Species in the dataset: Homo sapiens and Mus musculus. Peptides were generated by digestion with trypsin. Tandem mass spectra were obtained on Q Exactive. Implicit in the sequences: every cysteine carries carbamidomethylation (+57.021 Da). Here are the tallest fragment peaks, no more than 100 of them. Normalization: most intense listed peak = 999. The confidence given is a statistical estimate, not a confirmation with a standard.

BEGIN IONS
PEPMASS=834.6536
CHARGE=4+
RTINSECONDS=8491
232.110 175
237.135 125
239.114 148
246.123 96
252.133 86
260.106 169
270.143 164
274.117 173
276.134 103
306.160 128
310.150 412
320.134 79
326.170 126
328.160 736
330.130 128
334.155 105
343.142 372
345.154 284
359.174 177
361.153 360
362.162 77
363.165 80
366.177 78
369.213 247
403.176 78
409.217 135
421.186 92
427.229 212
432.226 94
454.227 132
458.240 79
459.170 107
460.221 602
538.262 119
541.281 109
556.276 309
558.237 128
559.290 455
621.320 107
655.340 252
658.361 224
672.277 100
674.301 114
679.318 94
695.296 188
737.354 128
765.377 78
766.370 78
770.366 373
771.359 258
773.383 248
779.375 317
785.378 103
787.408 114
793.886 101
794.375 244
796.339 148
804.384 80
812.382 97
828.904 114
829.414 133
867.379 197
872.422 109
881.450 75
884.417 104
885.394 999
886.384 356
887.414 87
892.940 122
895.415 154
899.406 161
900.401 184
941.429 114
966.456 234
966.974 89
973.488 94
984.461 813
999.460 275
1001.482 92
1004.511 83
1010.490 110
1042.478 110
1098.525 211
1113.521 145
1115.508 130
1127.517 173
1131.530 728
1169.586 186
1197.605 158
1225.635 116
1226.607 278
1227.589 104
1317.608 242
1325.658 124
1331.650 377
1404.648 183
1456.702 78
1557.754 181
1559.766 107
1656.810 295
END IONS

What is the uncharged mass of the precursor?
3334.585 Da, i.e. (m/z − 1.00728) × 4.

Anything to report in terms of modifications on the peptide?
The answer is no.

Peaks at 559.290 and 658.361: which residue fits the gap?
Subtraction gives 99.071, which matches the residue mass of valine (V) (99.068).

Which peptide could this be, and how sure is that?
VTCVVVDISKDDPEVQFSWFVDDVEVHTA, near certain

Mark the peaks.
232.11 -> internal CV-CO; 237.14 -> internal VH; 239.11 -> internal HT; 246.12 -> internal SW-CO; 260.11 -> internal CV; 274.12 -> internal SW; 276.13 -> internal QF; 306.16 -> internal WF-CO; 310.15 -> y3-H2O; 326.17 -> internal PEV; 328.16 -> y3; 330.13 -> internal VDD; 334.16 -> internal WF; 343.14 -> b3-H2O; 345.15 -> internal QFS-H2O; 359.17 -> internal CVV; 361.15 -> b3; 363.17 -> internal QFS; 366.18 -> internal EVH; 403.18 -> internal FSW-H2O; 409.22 -> y4-H2O; 421.19 -> internal FSW; 427.23 -> y4; 432.23 -> a4; 454.23 -> internal PEVQ; 458.24 -> internal CVVV; 459.17 -> internal DDVE; 460.22 -> b4; 538.26 -> y5-H2O; 541.28 -> b5-H2O; 556.28 -> y5; 559.29 -> b5; 655.34 -> y6; 658.36 -> b6; 770.37 -> y7; 773.38 -> b7; 779.38 -> b14++; 828.90 -> b15++; 867.38 -> y8-H2O; 885.39 -> y8; 892.94 -> b16++; 984.46 -> y9; 1001.48 -> b18-NH3++; 1113.52 -> y10-H2O; 1131.53 -> y10; 1317.61 -> y11; 1331.65 -> b12; 1404.65 -> y12; 1557.75 -> b14; 1656.81 -> b15

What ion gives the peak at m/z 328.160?
m/z 328.160 is due to y3, that is, the last 3 residues (HTA), charge 1+.

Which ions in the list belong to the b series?
b3, b4, b5, b6, b7, b12, b14, b15 and b16.

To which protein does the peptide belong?
Ig gamma-1 chain C region, membrane-bound form (Ighg1, P01869, Mus musculus), residues 136 to 164; the same sequence is also encoded elsewhere (other genes: 4).

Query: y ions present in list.
y3, y4, y5, y6, y7, y8, y9, y10, y11 and y12.